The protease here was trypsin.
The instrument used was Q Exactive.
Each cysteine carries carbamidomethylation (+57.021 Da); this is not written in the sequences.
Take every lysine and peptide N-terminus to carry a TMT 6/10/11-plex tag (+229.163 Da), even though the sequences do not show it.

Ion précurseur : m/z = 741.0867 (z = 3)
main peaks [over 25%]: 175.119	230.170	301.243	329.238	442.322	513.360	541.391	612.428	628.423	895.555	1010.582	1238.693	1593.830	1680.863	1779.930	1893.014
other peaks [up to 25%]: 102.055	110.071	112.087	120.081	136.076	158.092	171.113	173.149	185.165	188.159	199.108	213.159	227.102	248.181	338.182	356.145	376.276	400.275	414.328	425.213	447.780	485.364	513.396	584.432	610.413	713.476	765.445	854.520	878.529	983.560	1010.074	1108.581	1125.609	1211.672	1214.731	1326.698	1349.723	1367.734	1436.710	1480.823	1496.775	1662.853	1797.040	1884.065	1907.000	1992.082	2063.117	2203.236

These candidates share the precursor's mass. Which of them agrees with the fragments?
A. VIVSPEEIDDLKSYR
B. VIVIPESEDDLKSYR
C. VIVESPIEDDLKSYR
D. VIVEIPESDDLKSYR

VIVSPEEIDDLKSYR (A). Number of matched b and y ions: 23 for A, 16 for B, 18 for C and 16 for D.

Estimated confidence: 99%
Fragment annotation: 102.055 = immonium E | 112.087 = immonium R-NH3 | 136.076 = immonium Y | 158.092 = y1-NH3 | 175.119 = y1 | 185.165 = IV-CO internal | 199.108 = PE-CO internal | 213.159 = IV internal | 227.102 = PE internal | 230.170 = cleaved tag | 301.243 = a1 | 329.238 = b1 | 338.182 = y2 | 356.145 = PEE internal | 414.328 = a2 | 425.213 = y3 | 442.322 = b2 | 513.396 = a3 | 541.391 = b3 | 610.413 = b4-H2O | 628.423 = b4 | 765.445 = y4-NH3 | 854.520 = b6 | 878.529 = y5-NH3 | 895.555 = y5 | 983.560 = b7 | 1010.582 = y6 | 1108.581 = y7-NH3 | 1125.609 = y7 | 1211.672 = b9 | 1238.693 = y8 | 1326.698 = b10 | 1349.723 = y9-H2O | 1367.734 = y9 | 1496.775 = y10 | 1593.830 = y11 | 1662.853 = y12-H2O | 1680.863 = y12 | 1779.930 = y13 | 1797.040 = b12 | 1884.065 = b13 | 1893.014 = y14